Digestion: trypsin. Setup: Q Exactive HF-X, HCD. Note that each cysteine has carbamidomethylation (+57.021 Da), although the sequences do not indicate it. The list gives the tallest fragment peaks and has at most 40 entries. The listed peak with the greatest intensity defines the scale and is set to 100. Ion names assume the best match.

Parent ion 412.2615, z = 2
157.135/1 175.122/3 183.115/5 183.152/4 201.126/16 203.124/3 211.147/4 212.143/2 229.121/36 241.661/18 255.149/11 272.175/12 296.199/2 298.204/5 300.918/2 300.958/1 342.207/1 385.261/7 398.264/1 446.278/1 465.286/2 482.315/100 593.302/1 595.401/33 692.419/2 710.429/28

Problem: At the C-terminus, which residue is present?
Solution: That is arginine (R).

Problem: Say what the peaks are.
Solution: 175.122 -> y1 +R | 272.175 -> y2 +P | 385.261 -> y3 +L | 482.315 -> y4 +P | 241.661 -> y4++ | 595.401 -> y5 +L | 298.204 -> y5++ | 710.429 -> y6 +D | 229.121 -> b2 +ID | 342.207 -> b3 +L | 255.149 -> y2-NH3 | 465.286 -> y4-NH3 | 692.419 -> y6-H2O | 201.126 -> a2 | 183.152 -> internal-LP-CO | 211.147 -> internal-LP

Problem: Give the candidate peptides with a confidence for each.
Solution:
1) IDLPLPR | confident

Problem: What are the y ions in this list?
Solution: y1, y2, y3, y4, y5 and y6.

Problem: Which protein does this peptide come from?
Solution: Aspartate--tRNA(Asp/Asn) ligase (aspS, A0AAW9K0X2, Carnobacterium maltaromaticum), residues 269 to 275.